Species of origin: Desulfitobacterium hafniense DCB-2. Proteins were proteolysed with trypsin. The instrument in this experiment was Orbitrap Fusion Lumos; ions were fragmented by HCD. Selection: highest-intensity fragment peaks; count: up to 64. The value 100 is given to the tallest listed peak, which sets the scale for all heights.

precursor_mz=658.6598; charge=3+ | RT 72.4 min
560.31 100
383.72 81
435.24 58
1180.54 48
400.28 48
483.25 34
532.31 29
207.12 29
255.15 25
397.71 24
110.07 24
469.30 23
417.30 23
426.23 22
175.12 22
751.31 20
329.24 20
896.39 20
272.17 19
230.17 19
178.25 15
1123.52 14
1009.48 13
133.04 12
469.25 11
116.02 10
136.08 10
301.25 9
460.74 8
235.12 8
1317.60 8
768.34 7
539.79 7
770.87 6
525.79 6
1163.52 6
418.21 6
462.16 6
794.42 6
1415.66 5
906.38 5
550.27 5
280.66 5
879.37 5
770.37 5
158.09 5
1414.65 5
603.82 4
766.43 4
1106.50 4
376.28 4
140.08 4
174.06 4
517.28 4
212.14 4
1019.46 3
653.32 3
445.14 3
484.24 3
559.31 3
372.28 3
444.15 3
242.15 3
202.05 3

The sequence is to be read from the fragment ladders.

Precursor m/z 658.6598 at 3+ works out to 1972.958 Da neutral mass.

y ladder from the C-terminus, baseline water + proton = 19.018:
y1 175.12: +156.10 = R
y2 272.17: +97.05 = P
y3 435.24: +163.07 = Y
y4 550.27: +115.03 = D
y(n) 768.34: +218.07 = tentatively A + M(+15.99), or M + S, order unknown
y(n) 896.39: +128.05 = Q
y(n) 1009.48: +113.09 = L/I
y(n) 1123.52: +114.04 = N
y(n) 1180.54: +57.02 = G
y(n) 1317.60: +137.06 = H
y(n) 1414.65: +97.05 = P
MH+ exceeds the last y ion by 559.31, corresponding to an unread stretch

b-ion series, N-terminus onward, starting at 1.007 (a proton):
b1 329.24: +328.23 = V with the terminal +229.16
b2 400.28: +71.04 = A
b3 560.31: +160.03 = C(+57.02)
b5 794.42: +234.11 = tentatively A + Y, or F + S, or H + P, order unknown

Partial sequence: [TMT6plex]-VAC[Carbamidomethyl]PHGNLQ[218.07 Da]DYPR. Each L may be isoleucine.

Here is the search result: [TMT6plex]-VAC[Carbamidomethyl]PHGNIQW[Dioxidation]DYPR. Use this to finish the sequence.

218.07: W[Dioxidation], 218.069 by calculation
Peptide mass: 1972.942 Da (calculated).

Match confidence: 0.90
Marked peaks:
* 110.07 = Imm-H
* 133.04 = Imm-C(cam)
* 136.08 = Imm-Y
* 158.09 = y(1)-NH3
* 175.12 = y(1)
* 207.12 = int PH-CO
* 230.17 = intact tag
* 235.12 = int PH
* 242.15 = int IQ
* 255.15 = y(2)-NH3
* 272.17 = y(2)
* 301.25 = a(1)
* 329.24 = b(1)
* 372.28 = a(2)
* 397.71 = b(5)^2+
* 400.28 = b(2)
* 418.21 = y(3)-NH3
* 426.23 = b(6)^2+
* 435.24 = y(3)
* 462.16 = int QW[Dioxidation]D
* 483.25 = b(7)^2+
* 532.31 = a(3)
* 539.79 = b(8)^2+
* 550.27 = y(4)
* 560.31 = b(3)
* 603.82 = b(9)^2+
* 751.31 = y(5)-NH3
* 766.43 = a(5)
* 768.34 = y(5)
* 770.37 = b(11)^2+
* 770.87 = b(11)^2+ isotope
* 794.42 = b(5)
* 879.37 = y(6)-NH3
* 896.39 = y(6)
* 1009.48 = y(7)
* 1106.50 = y(8)-NH3
* 1123.52 = y(8)
* 1163.52 = y(9)-NH3
* 1180.54 = y(9)
* 1317.60 = y(10)
* 1414.65 = y(11)
* 1415.66 = y(11) isotope